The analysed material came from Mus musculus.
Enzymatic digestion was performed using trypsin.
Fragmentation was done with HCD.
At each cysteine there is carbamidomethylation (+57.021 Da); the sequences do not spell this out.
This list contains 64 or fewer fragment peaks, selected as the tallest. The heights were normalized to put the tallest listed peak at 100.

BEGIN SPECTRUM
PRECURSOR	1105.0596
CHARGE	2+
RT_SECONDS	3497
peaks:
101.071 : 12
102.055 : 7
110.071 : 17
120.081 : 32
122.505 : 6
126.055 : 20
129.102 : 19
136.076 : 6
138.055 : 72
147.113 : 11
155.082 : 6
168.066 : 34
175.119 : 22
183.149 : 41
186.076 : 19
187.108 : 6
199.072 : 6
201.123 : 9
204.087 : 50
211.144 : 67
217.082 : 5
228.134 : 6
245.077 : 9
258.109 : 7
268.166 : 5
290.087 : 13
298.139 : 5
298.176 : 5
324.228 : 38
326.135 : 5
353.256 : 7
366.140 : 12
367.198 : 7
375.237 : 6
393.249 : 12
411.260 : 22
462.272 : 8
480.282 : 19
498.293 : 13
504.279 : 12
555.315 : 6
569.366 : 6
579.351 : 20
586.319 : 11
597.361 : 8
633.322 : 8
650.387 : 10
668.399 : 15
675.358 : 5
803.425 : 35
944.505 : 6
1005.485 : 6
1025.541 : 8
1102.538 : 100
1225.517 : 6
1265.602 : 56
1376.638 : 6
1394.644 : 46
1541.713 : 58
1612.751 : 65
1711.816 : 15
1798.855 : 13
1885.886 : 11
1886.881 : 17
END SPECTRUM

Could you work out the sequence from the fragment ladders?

A neutral mass of 2208.105 Da follows from the precursor at m/z 1105.0596 with charge 2+.

y ions, from the C-terminus, starting at water plus a proton (19.018):
y1 175.119: +156.101 = R
y3 375.237: +200.118 = a gap consistent with L/I + S, or T + V
y4 504.279: +129.042 = E
y5 633.322: +129.043 = E
y7 803.425: +170.103 = a gap consistent with A + V, or G + L/I
y9 1005.485: +202.060 = a gap consistent with A + M, or D + S
y10 1102.538: +97.053 = P
y11 1265.602: +163.064 = Y
y12 1394.644: +129.042 = E
y13 1541.713: +147.069 = F
y14 1612.751: +71.038 = A
y15 1711.816: +99.065 = V
y16 1798.855: +87.039 = S
y17 1885.886: +87.031 = S
MH+ exceeds the last y ion by 323.23, corresponding to an unresolved gap

b ions, from the N-terminus, starting at a proton (1.007):
b2 211.144: +210.137 = a gap consistent with L/I + P
b3 324.228: +113.084 = L/I
b4 411.260: +87.032 = S
b5 498.293: +87.033 = S
b6 597.361: +99.068 = V
b7 668.399: +71.038 = A
b9 944.505: +276.106 = a gap consistent with E + F

So far the sequence reads (210.137 Da)LSSVAFEYP(202.060 Da)(170.103 Da)EE(200.118 Da)R, with masses in place of the unread parts. I and L are not distinguished.

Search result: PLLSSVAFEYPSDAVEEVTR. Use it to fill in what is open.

Gap 210.137 -> PL (210.137)
Gap 202.060 -> SD (202.059)
Gap 170.103 -> AV (170.106)
Gap 200.118 -> VT (200.116)
Total: 2208.095 Da calculated, 2208.105 Da from the precursor.

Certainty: confident, 99%
Interpreted peaks: {"102.06": "imm E", "120.08": "imm F", "136.08": "imm Y", "175.12": "y1", "183.15": "a2", "187.11": "internal SV", "201.12": "internal LS", "211.14": "b2", "324.23": "b3", "375.24": "y3", "393.25": "b4-H2O", "411.26": "b4", "480.28": "b5-H2O", "498.29": "b5", "504.28": "y4", "569.37": "a6", "579.35": "b6-H2O", "597.36": "b6", "633.32": "y5", "650.39": "b7-H2O", "668.40": "b7", "803.43": "y7", "944.51": "b9", "1005.49": "y9", "1102.54": "y10", "1265.60": "y11", "1376.64": "y12-H2O", "1394.64": "y12", "1541.71": "y13", "1612.75": "y14", "1711.82": "y15", "1798.86": "y16", "1885.89": "y17", "1886.88": "y17 iso1"}